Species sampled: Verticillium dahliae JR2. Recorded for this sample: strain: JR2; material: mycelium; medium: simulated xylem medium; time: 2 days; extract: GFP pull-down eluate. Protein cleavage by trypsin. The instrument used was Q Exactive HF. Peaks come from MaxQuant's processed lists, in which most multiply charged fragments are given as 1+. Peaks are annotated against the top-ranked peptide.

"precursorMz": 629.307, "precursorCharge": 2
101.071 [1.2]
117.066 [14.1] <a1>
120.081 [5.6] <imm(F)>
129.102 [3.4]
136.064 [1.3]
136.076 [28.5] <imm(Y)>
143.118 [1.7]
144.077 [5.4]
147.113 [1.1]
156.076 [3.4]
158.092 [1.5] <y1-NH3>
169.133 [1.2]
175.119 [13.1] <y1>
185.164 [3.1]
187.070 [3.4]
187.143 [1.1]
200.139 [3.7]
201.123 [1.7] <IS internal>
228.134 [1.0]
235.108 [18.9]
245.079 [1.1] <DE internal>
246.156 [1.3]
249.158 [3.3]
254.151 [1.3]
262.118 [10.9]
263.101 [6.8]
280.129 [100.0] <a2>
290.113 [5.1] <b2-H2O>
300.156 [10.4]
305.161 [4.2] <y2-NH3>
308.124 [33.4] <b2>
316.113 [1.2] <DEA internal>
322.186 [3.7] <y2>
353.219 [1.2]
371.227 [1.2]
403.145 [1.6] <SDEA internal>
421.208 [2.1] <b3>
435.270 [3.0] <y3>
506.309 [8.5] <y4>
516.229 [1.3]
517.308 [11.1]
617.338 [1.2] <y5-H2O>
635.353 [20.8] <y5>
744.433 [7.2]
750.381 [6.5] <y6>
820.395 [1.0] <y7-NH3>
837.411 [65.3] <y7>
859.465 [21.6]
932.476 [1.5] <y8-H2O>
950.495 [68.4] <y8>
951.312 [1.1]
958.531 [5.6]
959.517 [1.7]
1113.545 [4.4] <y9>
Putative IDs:
  (cam)-SYISDEALFR 80%